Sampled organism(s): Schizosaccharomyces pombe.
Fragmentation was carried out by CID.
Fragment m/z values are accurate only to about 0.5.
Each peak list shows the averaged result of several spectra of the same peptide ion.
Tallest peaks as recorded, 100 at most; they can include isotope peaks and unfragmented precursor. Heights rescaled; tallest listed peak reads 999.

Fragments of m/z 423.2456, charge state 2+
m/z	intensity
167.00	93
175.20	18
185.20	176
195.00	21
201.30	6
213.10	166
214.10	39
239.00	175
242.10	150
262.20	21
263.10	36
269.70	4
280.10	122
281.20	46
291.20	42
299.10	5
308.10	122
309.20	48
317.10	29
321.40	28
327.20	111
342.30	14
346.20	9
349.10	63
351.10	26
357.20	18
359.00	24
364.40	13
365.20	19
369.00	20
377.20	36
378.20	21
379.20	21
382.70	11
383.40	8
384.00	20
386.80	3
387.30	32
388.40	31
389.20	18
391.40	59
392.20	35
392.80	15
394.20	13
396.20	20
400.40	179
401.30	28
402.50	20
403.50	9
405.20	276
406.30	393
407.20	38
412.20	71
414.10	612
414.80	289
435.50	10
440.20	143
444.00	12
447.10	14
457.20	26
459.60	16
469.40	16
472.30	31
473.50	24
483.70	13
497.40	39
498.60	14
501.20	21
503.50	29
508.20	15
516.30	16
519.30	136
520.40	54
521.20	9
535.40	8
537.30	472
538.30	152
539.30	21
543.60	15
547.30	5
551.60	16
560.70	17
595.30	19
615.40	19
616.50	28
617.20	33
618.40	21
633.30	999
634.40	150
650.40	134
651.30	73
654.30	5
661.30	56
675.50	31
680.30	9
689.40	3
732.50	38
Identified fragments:
262.20  y2
349.10  y3
406.30  y4
519.30  y5
633.30  y6
213.10  b2
327.20  b3
440.20  b4
497.40  b5
308.10  y6-H2O++
185.20  a2
414.10  parent-H2O++
407.20  y4 M+1
520.40  y5 M+1
634.40  y6 M+1
Best hit: VINLGSSR (prob. 99%)
Modifications: none | Share of listed intensity explained: 47% | Cleavages seen: 5 of 7 | Protein match: Pre-mRNA-splicing factor ini1 (ini1, Q9UTB8) | Position in protein: 88-95 | Order not fixed by the main ion series: V1-I2, S7-R8